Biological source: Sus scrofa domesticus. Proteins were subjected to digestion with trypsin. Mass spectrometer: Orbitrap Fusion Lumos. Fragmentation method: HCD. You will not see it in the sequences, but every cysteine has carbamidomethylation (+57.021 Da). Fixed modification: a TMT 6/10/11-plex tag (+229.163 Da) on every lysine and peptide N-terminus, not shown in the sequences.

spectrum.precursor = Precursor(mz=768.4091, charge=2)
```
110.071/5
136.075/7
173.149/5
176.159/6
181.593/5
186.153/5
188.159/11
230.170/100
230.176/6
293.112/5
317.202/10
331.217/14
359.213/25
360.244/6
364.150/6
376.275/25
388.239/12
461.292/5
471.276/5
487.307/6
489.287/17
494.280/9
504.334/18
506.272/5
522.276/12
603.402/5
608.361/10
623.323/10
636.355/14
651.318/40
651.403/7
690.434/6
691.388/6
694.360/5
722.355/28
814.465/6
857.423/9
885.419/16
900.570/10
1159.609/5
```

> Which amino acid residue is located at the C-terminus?
Lysine, written K.

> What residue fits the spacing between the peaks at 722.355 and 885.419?
The match is tyrosine (Y): gap 163.064, residue mass 163.063.

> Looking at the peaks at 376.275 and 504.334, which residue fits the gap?
The residue matching the gap of 128.059 is glutamine (Q), residue mass 128.059.

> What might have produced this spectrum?
EYEAYFQK
Reliability: near certain, 99%

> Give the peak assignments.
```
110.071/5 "?"
136.075/7 "immonium Y"
173.149/5 "?"
176.159/6 "?"
181.593/5 "?"
186.153/5 "?"
188.159/11 "?"
230.170/100 "intact tag"
230.176/6 "?"
293.112/5 "YE internal"
317.202/10 "?"
331.217/14 "a1"
359.213/25 "b1"
360.244/6 "?"
364.150/6 "YEA internal"
376.275/25 "y1"
388.239/12 "?"
461.292/5 "?"
471.276/5 "?"
487.307/6 "y2-NH3"
489.287/17 "?"
494.280/9 "a2"
504.334/18 "y2"
506.272/5 "?"
522.276/12 "b2"
603.402/5 "?"
608.361/10 "?"
623.323/10 "a3"
636.355/14 "?"
651.318/40 "b3"
651.403/7 "y3"
690.434/6 "?"
691.388/6 "?"
694.360/5 "a4"
722.355/28 "b4"
814.465/6 "y4"
857.423/9 "a5"
885.419/16 "b5"
900.570/10 "?"
1159.609/5 "y7-H2O"
```